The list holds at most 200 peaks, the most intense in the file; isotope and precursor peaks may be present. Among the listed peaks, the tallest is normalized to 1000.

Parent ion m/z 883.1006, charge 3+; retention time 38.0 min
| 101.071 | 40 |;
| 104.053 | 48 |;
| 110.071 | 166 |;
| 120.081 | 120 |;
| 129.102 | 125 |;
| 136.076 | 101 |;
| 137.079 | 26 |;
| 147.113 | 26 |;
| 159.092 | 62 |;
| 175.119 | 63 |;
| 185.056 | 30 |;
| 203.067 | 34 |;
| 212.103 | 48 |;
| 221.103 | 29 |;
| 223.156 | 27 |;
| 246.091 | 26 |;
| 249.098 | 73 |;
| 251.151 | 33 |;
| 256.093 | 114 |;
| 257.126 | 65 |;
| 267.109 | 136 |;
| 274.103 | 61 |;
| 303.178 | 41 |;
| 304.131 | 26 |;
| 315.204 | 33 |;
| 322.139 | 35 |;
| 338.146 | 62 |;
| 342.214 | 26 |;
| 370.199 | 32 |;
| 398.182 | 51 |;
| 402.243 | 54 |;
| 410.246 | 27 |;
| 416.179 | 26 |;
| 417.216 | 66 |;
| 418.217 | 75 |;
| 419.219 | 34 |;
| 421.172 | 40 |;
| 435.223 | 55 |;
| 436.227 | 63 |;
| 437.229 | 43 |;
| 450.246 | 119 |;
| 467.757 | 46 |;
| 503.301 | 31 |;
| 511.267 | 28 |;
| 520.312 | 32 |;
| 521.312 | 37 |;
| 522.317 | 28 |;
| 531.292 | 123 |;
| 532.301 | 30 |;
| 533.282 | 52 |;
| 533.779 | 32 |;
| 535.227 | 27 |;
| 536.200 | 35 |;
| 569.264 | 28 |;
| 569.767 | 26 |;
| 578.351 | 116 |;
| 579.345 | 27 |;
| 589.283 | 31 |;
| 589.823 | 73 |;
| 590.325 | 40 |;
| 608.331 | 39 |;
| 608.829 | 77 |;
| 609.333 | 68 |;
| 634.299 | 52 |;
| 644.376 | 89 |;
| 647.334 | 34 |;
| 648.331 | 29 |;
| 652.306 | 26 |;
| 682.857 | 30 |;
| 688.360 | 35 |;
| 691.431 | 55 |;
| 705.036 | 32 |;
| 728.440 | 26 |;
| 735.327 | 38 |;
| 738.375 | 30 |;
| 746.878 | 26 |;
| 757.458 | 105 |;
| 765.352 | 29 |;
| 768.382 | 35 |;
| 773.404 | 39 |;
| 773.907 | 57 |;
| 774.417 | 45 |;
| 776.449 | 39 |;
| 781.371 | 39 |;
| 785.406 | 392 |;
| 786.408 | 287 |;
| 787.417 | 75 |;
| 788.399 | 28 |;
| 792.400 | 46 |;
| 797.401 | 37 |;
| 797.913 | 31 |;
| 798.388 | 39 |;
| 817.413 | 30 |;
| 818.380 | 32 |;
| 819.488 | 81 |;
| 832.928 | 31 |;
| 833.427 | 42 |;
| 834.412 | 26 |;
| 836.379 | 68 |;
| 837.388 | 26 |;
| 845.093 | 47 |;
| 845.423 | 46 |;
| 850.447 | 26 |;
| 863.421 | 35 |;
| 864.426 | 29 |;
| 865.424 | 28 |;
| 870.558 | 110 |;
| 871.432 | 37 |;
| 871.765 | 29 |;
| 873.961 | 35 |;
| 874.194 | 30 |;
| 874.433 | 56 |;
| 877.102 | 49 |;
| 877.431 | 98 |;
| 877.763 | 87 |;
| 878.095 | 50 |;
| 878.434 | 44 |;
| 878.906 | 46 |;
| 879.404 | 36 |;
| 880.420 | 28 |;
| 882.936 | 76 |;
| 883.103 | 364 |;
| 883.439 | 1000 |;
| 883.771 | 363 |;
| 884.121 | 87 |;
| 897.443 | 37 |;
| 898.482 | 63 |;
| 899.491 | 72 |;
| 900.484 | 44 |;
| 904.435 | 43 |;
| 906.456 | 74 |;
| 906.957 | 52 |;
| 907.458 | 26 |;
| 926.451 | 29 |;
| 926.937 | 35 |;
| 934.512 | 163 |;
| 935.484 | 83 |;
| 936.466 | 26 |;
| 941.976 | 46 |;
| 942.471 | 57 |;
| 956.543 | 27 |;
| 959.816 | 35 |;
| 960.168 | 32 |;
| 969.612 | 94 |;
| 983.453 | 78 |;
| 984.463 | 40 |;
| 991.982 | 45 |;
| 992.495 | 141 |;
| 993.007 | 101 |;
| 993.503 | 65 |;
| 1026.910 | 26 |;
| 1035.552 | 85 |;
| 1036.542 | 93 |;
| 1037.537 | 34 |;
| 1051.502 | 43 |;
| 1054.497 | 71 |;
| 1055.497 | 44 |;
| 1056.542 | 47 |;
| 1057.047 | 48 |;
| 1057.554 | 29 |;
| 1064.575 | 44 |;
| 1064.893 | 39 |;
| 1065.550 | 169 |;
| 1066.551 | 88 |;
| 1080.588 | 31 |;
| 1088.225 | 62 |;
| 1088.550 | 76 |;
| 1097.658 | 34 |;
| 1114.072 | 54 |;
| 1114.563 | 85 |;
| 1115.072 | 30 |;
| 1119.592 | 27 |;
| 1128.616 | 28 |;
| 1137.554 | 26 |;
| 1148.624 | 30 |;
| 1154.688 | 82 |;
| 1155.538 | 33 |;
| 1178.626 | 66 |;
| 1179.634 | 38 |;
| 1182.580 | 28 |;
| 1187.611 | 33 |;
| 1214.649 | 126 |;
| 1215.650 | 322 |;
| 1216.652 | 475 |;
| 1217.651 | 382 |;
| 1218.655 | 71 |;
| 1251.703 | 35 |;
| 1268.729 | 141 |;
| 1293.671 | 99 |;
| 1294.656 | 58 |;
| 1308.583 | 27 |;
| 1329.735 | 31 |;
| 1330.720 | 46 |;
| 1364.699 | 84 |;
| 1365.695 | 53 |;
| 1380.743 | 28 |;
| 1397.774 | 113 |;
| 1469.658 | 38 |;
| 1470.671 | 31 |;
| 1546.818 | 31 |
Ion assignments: {"101.071": "Q immonium", "104.053": "M immonium", "120.081": "F immonium", "175.119": "y1", "185.056": "b2-H2O", "203.067": "b2", "256.093": "b3-H2O", "274.103": "b3", "303.178": "y2", "410.246": "y6++", "416.179": "int TQAD", "421.172": "b4", "450.246": "y3", "467.757": "y7++", "533.282": "y8++", "533.779": "y8++ M+1", "536.200": "b5", "569.264": "b11-H2O++", "569.767": "b11-H2O++ M+1", "578.351": "y4", "589.823": "y9++", "590.325": "y9++ M+1", "647.334": "y10++", "682.857": "y11++", "691.431": "y5", "735.327": "b14++", "738.375": "y12-NH3++", "746.878": "y12++", "765.352": "b7", "788.399": "y13-H2O++", "797.401": "y13++", "818.380": "b8-H2O", "819.488": "y6", "832.928": "y14++", "833.427": "y14++ M+1", "836.379": "b8", "837.388": "b8 M+1", "877.102": "precursor-H2O+++", "877.431": "precursor-NH3+++", "877.763": "precursor-NH3+++ M+1", "878.095": "precursor-NH3+++ M+2", "878.434": "precursor-NH3+++ M+3", "883.103": "precursor+++", "883.439": "precursor+++ M+1", "883.771": "precursor+++ M+2", "897.443": "y15-H2O++", "906.456": "y15++", "906.957": "y15++ M+1", "907.458": "y15++ M+2", "934.512": "y7", "941.976": "y16++", "942.471": "y16++ M+1", "983.453": "b9", "984.463": "b9 M+1", "992.495": "y17++", "1054.497": "b10", "1055.497": "b10 M+1", "1056.542": "y18++", "1057.047": "y18++ M+1", "1057.554": "y18++ M+2", "1065.550": "y8", "1066.551": "y8 M+1", "1114.072": "y19++", "1155.538": "b11", "1178.626": "y9", "1179.634": "y9 M+1", "1187.611": "y20++", "1293.671": "y10", "1364.699": "y11", "1365.695": "y11 M+1", "1469.658": "b14", "1470.671": "b14 M+1"}
Suggested sequence: DSAFDKTAFATQADLMDQIKFQR
Certainty: confident
Modified residues: none | Molecular formula: C116H179N31O38S | Monoisotopic mass: 2646.2748 Da | Precursor mass error: +2.0 ppm | Protein match: Putative outer membrane protein probably involved in nutrient binding protein (Celly_0670, F0RBA2) | Taxon: Cellulophaga lytica | Measured neutral mass: 2646.280 Da | Order not shown by the fragments: D1-S2

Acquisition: The study covers Cellulophaga lytica and Pseudosulfitobacter pseudonitzschiae. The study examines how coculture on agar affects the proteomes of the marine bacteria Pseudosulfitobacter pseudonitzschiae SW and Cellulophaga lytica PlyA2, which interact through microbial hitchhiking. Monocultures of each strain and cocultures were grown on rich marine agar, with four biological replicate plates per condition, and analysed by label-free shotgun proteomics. Recorded for this sample: material: cells from agar colonies; medium: RMAR agar (1.2% agar). Proteins were digested with trypsin. Instrument: Orbitrap Exploris 480 (fragmentation by HCD).